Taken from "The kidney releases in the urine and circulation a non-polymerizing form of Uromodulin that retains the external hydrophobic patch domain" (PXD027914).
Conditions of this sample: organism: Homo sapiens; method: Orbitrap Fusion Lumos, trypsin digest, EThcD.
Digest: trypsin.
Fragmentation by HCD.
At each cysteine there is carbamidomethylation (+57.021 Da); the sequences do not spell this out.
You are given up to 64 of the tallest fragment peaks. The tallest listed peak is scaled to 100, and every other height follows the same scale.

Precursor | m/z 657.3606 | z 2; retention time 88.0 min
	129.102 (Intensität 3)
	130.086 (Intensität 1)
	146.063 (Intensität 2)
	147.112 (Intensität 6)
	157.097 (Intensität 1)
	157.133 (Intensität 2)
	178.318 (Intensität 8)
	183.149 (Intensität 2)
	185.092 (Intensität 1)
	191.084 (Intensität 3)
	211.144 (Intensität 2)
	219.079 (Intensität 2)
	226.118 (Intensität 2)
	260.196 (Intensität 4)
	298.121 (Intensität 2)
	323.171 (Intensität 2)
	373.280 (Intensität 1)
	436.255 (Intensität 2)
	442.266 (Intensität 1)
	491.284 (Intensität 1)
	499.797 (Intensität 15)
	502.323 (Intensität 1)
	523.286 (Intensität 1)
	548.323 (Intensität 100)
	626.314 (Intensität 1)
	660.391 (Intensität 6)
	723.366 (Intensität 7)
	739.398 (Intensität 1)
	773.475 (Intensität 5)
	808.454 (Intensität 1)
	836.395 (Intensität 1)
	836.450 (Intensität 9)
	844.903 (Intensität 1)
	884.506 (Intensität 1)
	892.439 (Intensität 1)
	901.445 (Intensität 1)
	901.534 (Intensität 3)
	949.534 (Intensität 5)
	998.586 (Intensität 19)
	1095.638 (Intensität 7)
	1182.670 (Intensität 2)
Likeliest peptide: MSPPQISAEILK 0.98
Mods: none
Precursor mass error: +0.4 ppm
Matched intensity: 82%
Bond coverage: 10 of 11
Precursor neutral mass: 1312.707 Da
Residues whose order the peaks leave open: S7-A8
Fragment assignments:
* 548.323 = y10++
* 998.586 = y9
* 499.797 = y9++
* 1095.638 = y10
* 147.112 = y1
* 660.391 = y6
* 773.475 = y7
* 260.196 = y2
* 191.084 = a2
* 901.534 = y8
* 129.102 = y1-H2O
* 219.079 = b2
* 226.118 = int(PQ)
* 436.255 = int(PPQI)
* 298.121 = b3-H2O
* 323.171 = int(PPQ)
* 1182.670 = y11
* 442.266 = y8-H2O++
* 130.086 = y1-NH3
* 373.280 = y3
* 626.314 = int(PQISAE)
* 157.097 = int(SP-CO)
* 523.286 = int(PPQIS)
* 185.092 = int(SP)
* 491.284 = y9-NH3++
* 502.323 = y4
* 884.506 = y8-NH3